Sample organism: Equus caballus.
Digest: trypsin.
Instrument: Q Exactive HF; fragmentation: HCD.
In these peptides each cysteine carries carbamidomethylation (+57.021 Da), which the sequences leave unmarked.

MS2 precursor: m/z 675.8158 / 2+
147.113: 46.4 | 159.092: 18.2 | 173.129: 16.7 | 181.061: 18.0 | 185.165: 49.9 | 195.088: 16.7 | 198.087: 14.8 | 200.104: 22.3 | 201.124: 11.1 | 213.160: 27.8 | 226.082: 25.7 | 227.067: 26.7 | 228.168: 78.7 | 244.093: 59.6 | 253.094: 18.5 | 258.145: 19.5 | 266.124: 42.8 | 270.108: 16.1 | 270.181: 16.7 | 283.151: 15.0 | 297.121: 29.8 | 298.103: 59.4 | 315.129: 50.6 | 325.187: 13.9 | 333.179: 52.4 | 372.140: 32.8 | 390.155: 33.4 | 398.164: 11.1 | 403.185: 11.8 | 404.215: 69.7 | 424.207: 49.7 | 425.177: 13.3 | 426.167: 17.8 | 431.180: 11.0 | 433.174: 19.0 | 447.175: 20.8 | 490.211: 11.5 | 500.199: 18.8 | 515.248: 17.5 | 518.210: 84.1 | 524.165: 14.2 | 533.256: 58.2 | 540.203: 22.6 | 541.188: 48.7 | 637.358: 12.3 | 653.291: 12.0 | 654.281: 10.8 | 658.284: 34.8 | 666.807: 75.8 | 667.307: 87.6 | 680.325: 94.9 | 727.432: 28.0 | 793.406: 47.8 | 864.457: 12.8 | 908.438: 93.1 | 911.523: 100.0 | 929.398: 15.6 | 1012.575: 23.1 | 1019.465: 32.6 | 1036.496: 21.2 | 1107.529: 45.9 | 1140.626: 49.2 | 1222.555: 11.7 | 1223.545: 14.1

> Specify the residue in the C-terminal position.
Lysine (K).

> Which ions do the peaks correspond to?
y1 147.113, y3 333.179, y4 404.215, y5 533.256, y6 680.325, y7 793.406, y8 908.438, y9 1036.496, y10 1107.529, y11 1222.555, b2 244.093, b3 315.129, y2-H2O 258.145, y5-H2O 515.248, y9-NH3 1019.465, b2-H2O 226.082, b2-NH3 227.067, b3-H2O 297.121, b3-NH3 298.103, b4-H2O 425.177, b4-NH3 426.167, b5-H2O 540.203, b5-NH3 541.188, b6-H2O 653.291, b6-NH3 654.281, b8-H2O 929.398, p-H2O++ 666.807, p-NH3++ 667.307, internal AQ 200.104

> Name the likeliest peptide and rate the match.
  QDAQDLFEAGEK [high, 99%]

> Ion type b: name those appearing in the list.
b2 and b3.

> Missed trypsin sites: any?
No, none.

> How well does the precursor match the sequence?
The calculated value is m/z 675.8122, and the resulting error is +5.3 ppm.

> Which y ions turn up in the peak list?
y1, y3, y4, y5, y6, y7, y8, y9, y10 and y11.